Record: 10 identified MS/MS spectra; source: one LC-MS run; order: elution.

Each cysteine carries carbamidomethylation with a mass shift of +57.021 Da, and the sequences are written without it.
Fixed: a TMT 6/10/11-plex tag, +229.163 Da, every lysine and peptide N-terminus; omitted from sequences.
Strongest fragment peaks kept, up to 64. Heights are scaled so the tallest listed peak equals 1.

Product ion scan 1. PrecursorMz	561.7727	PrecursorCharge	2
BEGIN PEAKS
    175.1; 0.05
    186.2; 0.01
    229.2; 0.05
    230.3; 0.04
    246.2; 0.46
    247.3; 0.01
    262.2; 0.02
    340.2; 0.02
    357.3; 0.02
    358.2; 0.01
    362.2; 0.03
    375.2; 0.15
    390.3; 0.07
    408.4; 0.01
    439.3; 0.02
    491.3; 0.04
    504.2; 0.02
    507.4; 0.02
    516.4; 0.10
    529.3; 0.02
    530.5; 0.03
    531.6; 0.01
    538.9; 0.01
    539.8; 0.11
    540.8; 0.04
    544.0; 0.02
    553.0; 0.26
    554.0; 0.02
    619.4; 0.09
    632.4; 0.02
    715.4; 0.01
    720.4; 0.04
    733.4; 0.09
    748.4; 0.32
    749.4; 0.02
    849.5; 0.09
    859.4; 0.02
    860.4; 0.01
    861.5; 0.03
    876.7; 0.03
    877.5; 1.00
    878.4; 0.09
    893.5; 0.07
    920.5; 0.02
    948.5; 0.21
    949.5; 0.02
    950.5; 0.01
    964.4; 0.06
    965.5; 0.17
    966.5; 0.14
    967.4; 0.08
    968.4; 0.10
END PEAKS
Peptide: CTQEEAR
Chance of being right: 99%
Mods: only the fixed ones | Monoisotopic mass: 1121.5338 Da | Organism: Homo sapiens | Observed mass: 1121.531 Da
Fragment matches: y1 = 175.1, y2 = 246.2, y3 = 375.2, y6 = 733.4, b1 = 390.3, b2 = 491.3, b3 = 619.4, b4 = 748.4, b5 = 877.5, b6 = 948.5, y2-NH3 = 229.2, b5-H2O = 859.4, a1 = 362.2, a4 = 720.4, a5 = 849.5, prec-H2O++ = 553.0, b4 isotope = 749.4, b5 isotope = 878.4, b6 isotope = 949.5

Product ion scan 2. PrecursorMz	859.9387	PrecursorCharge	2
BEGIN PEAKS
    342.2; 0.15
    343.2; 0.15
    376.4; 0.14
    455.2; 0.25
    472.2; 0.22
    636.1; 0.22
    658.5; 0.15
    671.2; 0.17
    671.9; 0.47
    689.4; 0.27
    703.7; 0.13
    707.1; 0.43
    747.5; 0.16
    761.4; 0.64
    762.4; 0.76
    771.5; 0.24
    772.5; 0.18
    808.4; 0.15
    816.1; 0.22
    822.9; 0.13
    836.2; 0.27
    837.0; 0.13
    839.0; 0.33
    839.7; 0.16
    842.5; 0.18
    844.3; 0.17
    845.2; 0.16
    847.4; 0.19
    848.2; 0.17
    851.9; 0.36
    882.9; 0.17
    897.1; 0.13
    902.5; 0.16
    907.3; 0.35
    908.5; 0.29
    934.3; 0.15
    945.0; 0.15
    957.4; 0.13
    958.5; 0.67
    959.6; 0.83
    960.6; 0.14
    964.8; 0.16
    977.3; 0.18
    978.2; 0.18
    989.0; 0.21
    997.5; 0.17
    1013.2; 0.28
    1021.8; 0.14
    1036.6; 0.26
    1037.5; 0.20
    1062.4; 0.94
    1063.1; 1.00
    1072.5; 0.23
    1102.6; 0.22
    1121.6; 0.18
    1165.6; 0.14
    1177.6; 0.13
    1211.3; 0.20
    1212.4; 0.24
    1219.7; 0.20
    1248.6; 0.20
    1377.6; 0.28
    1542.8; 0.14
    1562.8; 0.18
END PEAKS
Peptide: IEANWDLFYYR
Chance of being right: 85%
Mods: only the fixed ones | Monoisotopic mass: 1717.8667 Da | Organism: Homo sapiens | Observed mass: 1717.863 Da
Fragment matches: y5 = 761.4, y7 = 1062.4, b1 = 343.2, b2 = 472.2, b6 = 958.5, prec-NH3++ = 851.9

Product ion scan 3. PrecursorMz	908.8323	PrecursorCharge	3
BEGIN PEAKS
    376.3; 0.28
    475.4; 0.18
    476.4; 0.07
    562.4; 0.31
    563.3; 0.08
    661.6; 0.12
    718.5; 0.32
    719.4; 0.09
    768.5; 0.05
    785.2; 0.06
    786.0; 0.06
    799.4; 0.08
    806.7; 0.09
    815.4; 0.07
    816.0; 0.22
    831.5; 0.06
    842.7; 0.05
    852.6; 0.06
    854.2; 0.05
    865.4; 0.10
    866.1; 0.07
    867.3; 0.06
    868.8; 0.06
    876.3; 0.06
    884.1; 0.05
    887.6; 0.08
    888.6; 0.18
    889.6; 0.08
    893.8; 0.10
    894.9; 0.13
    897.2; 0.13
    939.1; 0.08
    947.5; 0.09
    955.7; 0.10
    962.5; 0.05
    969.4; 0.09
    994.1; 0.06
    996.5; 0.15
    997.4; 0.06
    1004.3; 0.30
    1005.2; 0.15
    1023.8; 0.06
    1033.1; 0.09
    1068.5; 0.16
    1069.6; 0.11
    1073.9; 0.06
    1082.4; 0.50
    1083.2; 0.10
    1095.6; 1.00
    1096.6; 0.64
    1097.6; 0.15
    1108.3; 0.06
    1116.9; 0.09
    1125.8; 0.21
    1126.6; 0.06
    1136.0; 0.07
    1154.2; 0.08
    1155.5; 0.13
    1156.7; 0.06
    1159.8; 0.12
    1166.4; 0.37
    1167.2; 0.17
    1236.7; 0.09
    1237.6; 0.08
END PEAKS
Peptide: EFLTFEVPLNDSGSAGLGVSVK
Chance of being right: 90%
Mods: only the fixed ones | Monoisotopic mass: 2723.4787 Da | Organism: Homo sapiens | Observed mass: 2723.475 Da
Fragment matches: y1 = 376.3, y2 = 475.4, y3 = 562.4, y4 = 661.6, y5 = 718.5, y7 = 888.6, y16++ = 865.4, b6 = 996.5, b7 = 1095.6, b16++ = 947.5, b17++ = 1004.3, b19++ = 1082.4, b20++ = 1125.8, y18-H2O++ = 994.1, b21-H2O++ = 1166.4, y2 isotope = 476.4, y3 isotope = 563.3, y5 isotope = 719.4, y7 isotope = 889.6, b6 isotope = 997.4, b7 isotope = 1096.6

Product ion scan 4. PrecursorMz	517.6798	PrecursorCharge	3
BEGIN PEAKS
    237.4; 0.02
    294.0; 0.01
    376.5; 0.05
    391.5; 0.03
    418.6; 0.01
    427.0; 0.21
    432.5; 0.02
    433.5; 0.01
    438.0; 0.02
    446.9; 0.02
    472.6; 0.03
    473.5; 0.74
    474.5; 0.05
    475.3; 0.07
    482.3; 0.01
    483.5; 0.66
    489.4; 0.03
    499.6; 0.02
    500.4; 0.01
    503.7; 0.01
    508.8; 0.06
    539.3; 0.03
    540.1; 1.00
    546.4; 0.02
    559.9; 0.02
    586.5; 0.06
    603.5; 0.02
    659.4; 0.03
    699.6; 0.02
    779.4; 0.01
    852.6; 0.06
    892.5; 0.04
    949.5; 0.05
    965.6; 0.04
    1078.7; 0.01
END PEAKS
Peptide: DPLLLAIIPK
Chance of being right: 99%
Mods: only the fixed ones | Monoisotopic mass: 1550.0213 Da | Organism: Homo sapiens | Observed mass: 1550.018 Da
Fragment matches: y2 = 473.5, y2++ = 237.4, y3 = 586.5, y4 = 699.6, b5++ = 391.5, b6 = 852.6, b6++ = 427.0, b7 = 965.6, b7++ = 483.5, b8++ = 540.1

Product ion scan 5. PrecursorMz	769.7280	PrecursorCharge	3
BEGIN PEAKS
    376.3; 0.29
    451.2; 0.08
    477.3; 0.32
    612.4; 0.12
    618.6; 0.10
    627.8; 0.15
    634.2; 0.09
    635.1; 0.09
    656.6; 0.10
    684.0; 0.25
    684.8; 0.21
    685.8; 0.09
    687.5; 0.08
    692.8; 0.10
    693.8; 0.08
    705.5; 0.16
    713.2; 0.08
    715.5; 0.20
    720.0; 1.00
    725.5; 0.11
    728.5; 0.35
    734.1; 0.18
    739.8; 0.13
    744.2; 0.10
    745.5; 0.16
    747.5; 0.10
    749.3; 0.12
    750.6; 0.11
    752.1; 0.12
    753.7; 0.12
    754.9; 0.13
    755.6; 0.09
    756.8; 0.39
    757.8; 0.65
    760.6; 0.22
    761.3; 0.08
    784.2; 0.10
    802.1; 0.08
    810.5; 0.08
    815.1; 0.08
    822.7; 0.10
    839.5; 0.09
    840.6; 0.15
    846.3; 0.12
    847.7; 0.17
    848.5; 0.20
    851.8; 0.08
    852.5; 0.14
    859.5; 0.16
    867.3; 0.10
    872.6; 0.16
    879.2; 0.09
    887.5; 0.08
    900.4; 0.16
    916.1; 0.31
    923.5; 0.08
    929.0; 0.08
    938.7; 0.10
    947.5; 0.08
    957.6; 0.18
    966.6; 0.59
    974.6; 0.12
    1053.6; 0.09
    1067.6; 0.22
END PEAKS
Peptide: VNMPPAVDPAEFFVLM[Oxidation]ER
Chance of being right: 90%
Mods: oxidation on M16 | Monoisotopic mass: 2306.1642 Da | Organism: Homo sapiens | Observed mass: 2306.162 Da
Fragment matches: y3 = 451.2, y6 = 810.5, y7 = 957.6, y10++ = 627.8, b6 = 839.5, b8 = 1053.6, b14++ = 872.6, b15++ = 929.0, y13-H2O++ = 761.3

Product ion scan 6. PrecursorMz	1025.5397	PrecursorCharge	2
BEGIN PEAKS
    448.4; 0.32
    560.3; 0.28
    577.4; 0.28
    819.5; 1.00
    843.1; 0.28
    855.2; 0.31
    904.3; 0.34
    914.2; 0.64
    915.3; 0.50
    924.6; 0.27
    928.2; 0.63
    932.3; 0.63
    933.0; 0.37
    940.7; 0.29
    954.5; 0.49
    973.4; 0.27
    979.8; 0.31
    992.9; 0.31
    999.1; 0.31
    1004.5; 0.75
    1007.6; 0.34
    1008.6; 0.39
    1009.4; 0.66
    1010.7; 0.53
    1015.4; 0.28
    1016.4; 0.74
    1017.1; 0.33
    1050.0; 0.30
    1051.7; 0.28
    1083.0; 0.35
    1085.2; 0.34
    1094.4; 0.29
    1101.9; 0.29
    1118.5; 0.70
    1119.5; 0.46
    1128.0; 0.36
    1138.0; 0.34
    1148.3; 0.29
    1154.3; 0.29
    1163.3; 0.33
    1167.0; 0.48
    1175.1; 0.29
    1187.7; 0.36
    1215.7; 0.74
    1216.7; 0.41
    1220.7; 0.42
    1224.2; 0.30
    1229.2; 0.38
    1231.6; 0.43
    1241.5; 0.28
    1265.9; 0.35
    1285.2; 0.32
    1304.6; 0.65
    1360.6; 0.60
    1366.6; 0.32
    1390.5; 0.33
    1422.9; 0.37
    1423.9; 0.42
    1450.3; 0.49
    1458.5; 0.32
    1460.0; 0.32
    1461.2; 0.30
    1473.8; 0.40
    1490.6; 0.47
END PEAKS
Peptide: AFELELSWVGELTNGR
Chance of being right: 90%
Mods: only the fixed ones | Monoisotopic mass: 2049.0734 Da | Organism: Homo sapiens | Observed mass: 2049.065 Da
Fragment matches: y5 = 560.3, y10 = 1118.5, y11 = 1231.6, y12 = 1360.6, y13 = 1473.8, b2 = 448.4, b3 = 577.4, b5 = 819.5, b6 = 932.3, b9 = 1304.6, b11 = 1490.6, prec-H2O++ = 1016.4, y10 isotope = 1119.5

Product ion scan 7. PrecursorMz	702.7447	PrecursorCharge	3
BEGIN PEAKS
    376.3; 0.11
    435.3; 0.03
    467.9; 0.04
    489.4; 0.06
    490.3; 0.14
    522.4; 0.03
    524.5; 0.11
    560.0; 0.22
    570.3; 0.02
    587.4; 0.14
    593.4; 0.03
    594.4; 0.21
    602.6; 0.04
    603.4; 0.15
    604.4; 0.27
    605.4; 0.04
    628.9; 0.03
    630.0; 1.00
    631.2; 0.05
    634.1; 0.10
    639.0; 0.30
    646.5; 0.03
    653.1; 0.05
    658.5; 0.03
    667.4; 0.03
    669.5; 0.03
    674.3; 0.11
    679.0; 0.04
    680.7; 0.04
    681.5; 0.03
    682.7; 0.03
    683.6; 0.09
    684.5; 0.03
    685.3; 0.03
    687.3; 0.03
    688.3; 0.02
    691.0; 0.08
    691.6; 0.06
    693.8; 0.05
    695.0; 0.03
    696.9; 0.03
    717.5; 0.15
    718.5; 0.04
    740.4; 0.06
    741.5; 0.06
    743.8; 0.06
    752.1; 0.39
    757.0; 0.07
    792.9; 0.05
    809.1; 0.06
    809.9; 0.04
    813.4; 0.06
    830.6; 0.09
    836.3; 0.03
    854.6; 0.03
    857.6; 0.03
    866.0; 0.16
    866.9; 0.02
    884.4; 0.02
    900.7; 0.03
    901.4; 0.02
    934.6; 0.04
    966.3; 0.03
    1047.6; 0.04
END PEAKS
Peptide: LSFEEVIASAILNNK
Chance of being right: 99%
Mods: only the fixed ones | Monoisotopic mass: 2105.2138 Da | Organism: Homo sapiens | Observed mass: 2105.212 Da
Fragment matches: y1 = 376.3, y2 = 490.3, y3 = 604.4, y4 = 717.5, y5 = 830.6, b6 = 934.6, b7 = 1047.6, b7++ = 524.5, b8++ = 560.0, b9++ = 603.4, b10++ = 639.0, b12++ = 752.1, b14++ = 866.0, b9-H2O++ = 594.4, b10-H2O++ = 630.0, y3 isotope = 605.4, y4 isotope = 718.5

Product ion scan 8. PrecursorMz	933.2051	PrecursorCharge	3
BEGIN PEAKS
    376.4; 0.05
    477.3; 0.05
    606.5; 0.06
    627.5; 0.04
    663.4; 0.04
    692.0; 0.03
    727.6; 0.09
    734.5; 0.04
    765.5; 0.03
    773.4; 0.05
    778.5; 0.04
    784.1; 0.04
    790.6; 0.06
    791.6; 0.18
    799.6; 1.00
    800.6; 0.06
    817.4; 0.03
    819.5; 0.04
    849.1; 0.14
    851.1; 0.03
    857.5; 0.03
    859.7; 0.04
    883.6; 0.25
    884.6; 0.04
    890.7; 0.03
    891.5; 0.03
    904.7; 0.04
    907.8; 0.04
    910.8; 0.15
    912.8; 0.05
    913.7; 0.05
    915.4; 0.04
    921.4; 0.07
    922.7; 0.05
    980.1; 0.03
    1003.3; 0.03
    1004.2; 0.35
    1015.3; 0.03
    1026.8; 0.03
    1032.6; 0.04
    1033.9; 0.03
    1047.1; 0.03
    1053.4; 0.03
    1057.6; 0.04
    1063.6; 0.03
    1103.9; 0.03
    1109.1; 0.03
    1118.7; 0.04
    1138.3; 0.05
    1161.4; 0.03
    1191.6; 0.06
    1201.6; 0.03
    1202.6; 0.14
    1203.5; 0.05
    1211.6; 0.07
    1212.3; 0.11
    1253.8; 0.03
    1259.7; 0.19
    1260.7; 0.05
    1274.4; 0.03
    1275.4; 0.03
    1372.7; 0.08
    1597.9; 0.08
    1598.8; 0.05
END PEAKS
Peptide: DIQTLILQVEALQAQLGEQTK
Chance of being right: 90%
Mods: only the fixed ones | Monoisotopic mass: 2796.6003 Da | Organism: Homo sapiens | Observed mass: 2796.593 Da
Fragment matches: y1 = 376.4, y2 = 477.3, y4 = 734.5, y5 = 791.6, y6 = 904.7, b6 = 913.7, b7 = 1026.8, b9 = 1253.8, b10++ = 692.0, b11++ = 727.6, b12++ = 784.1, b14++ = 883.6, b16++ = 1004.2, b20-H2O++ = 1202.6

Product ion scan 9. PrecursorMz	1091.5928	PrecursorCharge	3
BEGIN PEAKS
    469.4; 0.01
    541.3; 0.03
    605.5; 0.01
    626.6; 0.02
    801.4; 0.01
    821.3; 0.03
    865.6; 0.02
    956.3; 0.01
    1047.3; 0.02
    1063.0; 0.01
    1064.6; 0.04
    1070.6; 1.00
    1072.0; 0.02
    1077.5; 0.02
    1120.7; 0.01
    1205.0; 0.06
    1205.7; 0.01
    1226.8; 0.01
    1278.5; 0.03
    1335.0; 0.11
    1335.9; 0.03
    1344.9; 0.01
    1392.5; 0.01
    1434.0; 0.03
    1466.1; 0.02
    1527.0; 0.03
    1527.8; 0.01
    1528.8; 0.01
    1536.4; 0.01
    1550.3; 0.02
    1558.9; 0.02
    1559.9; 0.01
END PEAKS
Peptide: LM[Oxidation]DLFPLSELVEFLEANEVPRPVTLR
Chance of being right: 90%
Mods: oxidation on M2 | Monoisotopic mass: 3271.7729 Da | Organism: Homo sapiens | Observed mass: 3271.757 Da
Fragment matches: y21++ = 1205.0, y22++ = 1278.5, y23++ = 1335.0, b25++ = 1550.3, b23-H2O++ = 1434.0

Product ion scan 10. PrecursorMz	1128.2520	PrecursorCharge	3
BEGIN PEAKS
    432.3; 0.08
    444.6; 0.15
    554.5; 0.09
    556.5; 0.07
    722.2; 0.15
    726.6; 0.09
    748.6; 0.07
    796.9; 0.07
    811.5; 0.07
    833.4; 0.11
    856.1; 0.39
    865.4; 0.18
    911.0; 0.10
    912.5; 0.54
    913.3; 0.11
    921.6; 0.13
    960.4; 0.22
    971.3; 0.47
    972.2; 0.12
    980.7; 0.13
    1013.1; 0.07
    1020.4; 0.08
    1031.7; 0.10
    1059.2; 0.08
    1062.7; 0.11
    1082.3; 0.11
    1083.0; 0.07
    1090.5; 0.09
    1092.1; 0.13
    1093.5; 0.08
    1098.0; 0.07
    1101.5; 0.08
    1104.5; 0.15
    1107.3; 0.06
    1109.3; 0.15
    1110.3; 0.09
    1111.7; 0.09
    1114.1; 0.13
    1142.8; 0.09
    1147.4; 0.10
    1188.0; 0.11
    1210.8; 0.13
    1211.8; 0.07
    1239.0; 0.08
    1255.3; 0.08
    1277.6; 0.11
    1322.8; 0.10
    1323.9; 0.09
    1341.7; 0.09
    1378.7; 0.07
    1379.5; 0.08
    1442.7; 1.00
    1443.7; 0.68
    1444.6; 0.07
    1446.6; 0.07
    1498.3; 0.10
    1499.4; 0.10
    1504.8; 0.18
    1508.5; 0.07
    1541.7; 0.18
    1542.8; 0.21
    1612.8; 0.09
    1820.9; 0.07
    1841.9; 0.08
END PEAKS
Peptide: TIPSQILEVMGDQSLVPYASDLLETMFR
Chance of being right: 90%
Mods: only the fixed ones | Monoisotopic mass: 3381.7403 Da | Organism: Homo sapiens | Observed mass: 3381.734 Da
Fragment matches: y4 = 554.5, y12 = 1442.7, y13 = 1541.7, b9 = 1210.8, b10 = 1341.7, b14++ = 865.4, b15 = 1841.9, b15++ = 921.6, b16++ = 971.3, b18++ = 1101.5, b14-H2O++ = 856.1, b15-H2O++ = 912.5, b18-H2O++ = 1092.1, b8 or y9 = 1111.7, b9 isotope = 1211.8, y12 isotope = 1443.7, y13 isotope = 1542.8

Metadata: The sample was prepared from Homo sapiens. The proteins had been digested by trypsin. Acquisition: CID on Orbitrap Fusion Lumos. Fragment masses are of low resolution, good to about 0.5 m/z.